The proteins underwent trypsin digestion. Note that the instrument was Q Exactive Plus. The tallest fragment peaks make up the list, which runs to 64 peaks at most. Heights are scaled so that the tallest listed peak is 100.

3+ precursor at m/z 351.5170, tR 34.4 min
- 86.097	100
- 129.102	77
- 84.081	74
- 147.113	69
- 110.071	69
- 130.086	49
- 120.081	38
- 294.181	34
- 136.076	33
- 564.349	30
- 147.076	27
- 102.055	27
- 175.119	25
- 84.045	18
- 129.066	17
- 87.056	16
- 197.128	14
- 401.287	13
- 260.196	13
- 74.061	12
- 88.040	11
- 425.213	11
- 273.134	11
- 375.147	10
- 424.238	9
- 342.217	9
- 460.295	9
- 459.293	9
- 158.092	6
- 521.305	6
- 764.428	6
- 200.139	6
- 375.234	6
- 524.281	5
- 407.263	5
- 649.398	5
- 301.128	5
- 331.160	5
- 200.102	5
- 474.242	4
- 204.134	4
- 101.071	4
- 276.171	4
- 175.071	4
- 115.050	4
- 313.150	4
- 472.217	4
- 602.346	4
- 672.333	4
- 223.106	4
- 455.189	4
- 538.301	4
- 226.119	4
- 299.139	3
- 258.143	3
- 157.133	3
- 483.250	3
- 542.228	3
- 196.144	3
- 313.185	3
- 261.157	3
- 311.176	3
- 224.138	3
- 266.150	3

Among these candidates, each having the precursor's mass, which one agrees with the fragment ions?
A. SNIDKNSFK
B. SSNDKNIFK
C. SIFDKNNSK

It's B: SSNDKNIFK.

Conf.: secure
Labelled peaks:
Imm-L/I	86.097
y1-H2O	129.102
Imm-K-NH3	84.081
y1	147.113
y1-NH3	130.086
Imm-F	120.081
y2	294.181
a2	147.076
Imm-N	87.056
y1^2	74.061
Imm-D	88.040
y4	521.305
y6	764.428
y3	407.263
y5	649.398
y3^2	204.134
y2-H2O	276.171
b2	175.071
internal NDKN	472.217
y8^2	483.250
y4^2	261.157